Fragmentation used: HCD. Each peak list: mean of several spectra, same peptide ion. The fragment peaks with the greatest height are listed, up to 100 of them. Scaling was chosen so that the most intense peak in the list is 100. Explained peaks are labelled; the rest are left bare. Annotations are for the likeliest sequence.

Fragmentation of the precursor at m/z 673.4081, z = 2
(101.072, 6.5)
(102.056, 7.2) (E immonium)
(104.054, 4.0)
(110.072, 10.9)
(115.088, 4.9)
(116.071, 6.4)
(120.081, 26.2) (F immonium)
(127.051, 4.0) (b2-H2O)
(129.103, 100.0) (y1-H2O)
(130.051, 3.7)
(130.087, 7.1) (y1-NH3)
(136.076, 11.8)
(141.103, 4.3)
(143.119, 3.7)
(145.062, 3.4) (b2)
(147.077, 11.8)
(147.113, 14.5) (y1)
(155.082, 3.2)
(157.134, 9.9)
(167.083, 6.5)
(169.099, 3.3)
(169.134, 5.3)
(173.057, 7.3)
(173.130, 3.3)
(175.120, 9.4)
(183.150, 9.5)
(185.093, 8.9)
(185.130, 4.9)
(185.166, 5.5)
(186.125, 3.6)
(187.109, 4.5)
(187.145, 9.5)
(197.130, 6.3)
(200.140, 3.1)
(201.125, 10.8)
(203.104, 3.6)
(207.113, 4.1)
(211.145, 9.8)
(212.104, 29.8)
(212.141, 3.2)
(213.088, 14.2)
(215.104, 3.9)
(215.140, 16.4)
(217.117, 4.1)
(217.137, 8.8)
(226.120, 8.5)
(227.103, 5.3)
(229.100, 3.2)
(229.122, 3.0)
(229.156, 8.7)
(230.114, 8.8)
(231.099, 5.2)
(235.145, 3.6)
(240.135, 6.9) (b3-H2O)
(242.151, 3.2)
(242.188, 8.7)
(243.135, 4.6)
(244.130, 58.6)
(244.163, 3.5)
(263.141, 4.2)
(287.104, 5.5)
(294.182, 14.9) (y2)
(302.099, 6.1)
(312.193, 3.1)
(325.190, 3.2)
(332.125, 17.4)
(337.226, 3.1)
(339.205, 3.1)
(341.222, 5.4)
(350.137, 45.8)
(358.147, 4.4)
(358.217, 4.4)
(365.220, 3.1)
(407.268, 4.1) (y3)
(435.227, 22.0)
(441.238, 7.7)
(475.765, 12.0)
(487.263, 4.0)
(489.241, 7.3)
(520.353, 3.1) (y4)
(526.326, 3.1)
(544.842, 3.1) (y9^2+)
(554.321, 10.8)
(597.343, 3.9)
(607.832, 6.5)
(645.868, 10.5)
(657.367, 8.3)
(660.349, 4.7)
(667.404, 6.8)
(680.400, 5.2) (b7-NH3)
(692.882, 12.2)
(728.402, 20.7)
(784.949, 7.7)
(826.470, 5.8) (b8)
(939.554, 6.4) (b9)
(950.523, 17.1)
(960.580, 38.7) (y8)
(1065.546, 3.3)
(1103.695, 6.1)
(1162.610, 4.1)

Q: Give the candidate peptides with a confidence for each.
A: GSLKPLTEIIFK
ID confidence: high
Next best: nothing close